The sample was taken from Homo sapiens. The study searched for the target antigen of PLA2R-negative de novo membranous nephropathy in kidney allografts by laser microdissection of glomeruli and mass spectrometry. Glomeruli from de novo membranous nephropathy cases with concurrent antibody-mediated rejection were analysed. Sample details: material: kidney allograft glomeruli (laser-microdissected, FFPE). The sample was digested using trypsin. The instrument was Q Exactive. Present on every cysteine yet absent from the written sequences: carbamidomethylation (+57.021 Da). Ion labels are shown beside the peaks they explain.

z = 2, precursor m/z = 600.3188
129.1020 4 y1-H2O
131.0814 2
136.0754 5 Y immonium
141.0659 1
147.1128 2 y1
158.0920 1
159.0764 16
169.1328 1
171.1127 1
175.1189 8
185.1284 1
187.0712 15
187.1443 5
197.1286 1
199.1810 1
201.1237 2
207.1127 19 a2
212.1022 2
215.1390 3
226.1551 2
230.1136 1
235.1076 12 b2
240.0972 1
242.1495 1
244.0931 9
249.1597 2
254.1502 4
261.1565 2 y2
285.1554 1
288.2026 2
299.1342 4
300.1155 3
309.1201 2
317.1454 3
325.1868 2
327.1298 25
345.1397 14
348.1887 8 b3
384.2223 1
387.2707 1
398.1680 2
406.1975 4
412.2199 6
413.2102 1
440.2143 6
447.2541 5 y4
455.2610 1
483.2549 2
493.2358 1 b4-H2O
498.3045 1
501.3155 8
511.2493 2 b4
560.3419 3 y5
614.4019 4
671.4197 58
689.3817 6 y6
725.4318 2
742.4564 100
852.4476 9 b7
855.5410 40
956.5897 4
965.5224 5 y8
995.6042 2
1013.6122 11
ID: SFLYEIVSNK 0.99
Chemical formula: C56H86N12O17 | Calculated monoisotopic mass: 1198.6234 Da | Precursor mass error: -0.3 ppm | Bond coverage: 8 of 9 | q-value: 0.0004 | Species: Homo sapiens | Precursor neutral mass: 1198.623 Da | Order not shown by the fragments: S1-F2